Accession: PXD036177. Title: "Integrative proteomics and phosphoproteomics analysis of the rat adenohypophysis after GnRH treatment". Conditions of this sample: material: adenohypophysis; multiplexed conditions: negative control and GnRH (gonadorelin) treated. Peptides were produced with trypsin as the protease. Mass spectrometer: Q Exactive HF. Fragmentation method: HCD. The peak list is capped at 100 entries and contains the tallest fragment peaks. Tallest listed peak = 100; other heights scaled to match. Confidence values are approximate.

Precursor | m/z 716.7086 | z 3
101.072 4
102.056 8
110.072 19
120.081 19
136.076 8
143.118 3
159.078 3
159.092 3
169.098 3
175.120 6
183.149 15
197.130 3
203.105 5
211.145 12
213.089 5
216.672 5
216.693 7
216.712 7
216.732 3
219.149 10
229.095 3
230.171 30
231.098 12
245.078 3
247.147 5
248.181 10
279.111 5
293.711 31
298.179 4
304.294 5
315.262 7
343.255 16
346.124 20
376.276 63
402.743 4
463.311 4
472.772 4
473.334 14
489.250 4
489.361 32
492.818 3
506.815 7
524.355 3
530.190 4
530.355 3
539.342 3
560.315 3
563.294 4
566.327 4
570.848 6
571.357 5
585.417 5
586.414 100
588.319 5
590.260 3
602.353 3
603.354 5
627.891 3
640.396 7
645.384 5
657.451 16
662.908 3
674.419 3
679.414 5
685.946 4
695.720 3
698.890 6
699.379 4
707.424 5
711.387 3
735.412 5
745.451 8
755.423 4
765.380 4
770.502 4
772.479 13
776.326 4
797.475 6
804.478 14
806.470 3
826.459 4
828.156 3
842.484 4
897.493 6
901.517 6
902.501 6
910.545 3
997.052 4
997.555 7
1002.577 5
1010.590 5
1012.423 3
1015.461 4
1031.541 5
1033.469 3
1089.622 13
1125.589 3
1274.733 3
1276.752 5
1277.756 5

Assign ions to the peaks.
376.28 -> y1, 489.36 -> y2, 586.41 -> y3, 293.71 -> y3 2+, 657.45 -> y4, 772.48 -> y5, 901.52 -> y6, 1002.58 -> y7, 247.15 -> b2, 590.26 -> b5, 776.33 -> b7, 1033.47 -> b10, 735.41 -> y12-H2O 2+, 1015.46 -> b10-H2O, 219.15 -> a2, 346.12 -> int. TED, 102.06 -> imm E, 120.08 -> imm F, 230.17 -> cleaved tag

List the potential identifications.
{"VFNNDADLSGITEDAPLK(+229.16)": "confident, 99%"}

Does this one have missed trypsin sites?
No.

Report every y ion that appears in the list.
y1, y2, y3, y4, y5, y6 and y7.